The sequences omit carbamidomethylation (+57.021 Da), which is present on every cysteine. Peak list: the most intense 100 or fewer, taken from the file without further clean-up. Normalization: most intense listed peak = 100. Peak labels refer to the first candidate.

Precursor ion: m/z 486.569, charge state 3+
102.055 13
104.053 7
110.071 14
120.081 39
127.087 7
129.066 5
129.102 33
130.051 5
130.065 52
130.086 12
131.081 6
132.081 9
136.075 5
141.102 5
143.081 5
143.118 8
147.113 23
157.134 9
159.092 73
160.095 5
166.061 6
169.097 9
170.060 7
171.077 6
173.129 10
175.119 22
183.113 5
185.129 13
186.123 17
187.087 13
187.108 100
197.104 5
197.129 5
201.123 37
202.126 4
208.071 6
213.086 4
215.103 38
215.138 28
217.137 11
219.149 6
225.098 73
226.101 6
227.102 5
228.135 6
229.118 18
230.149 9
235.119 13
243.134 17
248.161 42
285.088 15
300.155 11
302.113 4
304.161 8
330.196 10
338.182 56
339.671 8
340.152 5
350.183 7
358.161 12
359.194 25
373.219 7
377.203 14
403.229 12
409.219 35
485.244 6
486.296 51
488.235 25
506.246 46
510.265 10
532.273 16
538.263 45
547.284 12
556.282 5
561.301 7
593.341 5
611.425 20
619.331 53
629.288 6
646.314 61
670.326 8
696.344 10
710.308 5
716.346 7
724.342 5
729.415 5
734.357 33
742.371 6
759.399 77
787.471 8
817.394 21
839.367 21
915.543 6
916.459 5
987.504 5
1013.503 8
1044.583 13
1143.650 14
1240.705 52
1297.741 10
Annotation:
immonium E: 102.055
immonium H: 110.071
y1-H2O: 129.102
y1-NH3: 130.086
y1: 147.113
immonium W: 159.092
immonium W M+1: 160.095
a2: 197.104
b2: 225.098
b2 M+1: 226.101
y2-H2O: 230.149
y2: 248.161
b3: 338.182
int(DLE-H2O): 340.152
int(DLE): 358.161
y3-H2O: 359.194
y3: 377.203
b4: 409.219
y4-H2O: 488.235
y4: 506.246
a5: 510.265
b5: 538.263
y5: 619.331
a6: 696.344
y6-H2O: 716.346
b6: 724.342
y6: 734.357
b7: 839.367
Sequence: SHIAEWDLEETK
Posterior probability: 0.99
Other contenders: none found
Modified residues: none
Elemental formula: C64H96N16O23
Monoisotopic mass: 1456.6834 Da
Explained intensity: 40%
Backbone bonds with an ion: 10 of 11
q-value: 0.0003

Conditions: Organism: Nematostella vectensis. Digestion enzyme: trypsin. MS used: Q Exactive. Fragment peaks have been charge-reduced to 1+ wherever their charge could be determined.